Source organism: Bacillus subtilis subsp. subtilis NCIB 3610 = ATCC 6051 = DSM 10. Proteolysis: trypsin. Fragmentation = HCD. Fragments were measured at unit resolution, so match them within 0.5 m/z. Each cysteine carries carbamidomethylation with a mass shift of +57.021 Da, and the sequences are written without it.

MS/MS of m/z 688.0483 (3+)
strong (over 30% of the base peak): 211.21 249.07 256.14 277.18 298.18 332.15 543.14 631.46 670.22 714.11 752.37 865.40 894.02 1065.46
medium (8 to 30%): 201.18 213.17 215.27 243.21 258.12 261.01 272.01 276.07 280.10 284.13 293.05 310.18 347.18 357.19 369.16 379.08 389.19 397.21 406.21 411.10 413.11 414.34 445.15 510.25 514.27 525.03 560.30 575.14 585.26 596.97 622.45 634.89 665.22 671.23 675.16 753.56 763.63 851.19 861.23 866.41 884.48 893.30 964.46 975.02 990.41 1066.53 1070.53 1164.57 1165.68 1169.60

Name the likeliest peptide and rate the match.
1. IYEMVSAVVDAVNKPVTVK (prob. 99%)

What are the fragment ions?
* 347.18 = y3+
* 543.14 = y5+
* 884.48 = y8+
* 1070.53 = y10+
* 1169.60 = y11+
* 585.26 = y11++
* 634.89 = y12++
* 670.22 = y13++
* 714.11 = y14++
* 763.63 = y15++
* 975.02 = y18++
* 277.18 = b2+
* 406.21 = b3+
* 249.07 = a2+
* 893.30 = b8+ or y17++

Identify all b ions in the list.
b2 and b3.

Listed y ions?
y3, y5, y8, y10, y11, y12, y13, y14, y15 and y18.

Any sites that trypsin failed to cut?
Missed cleavages: none.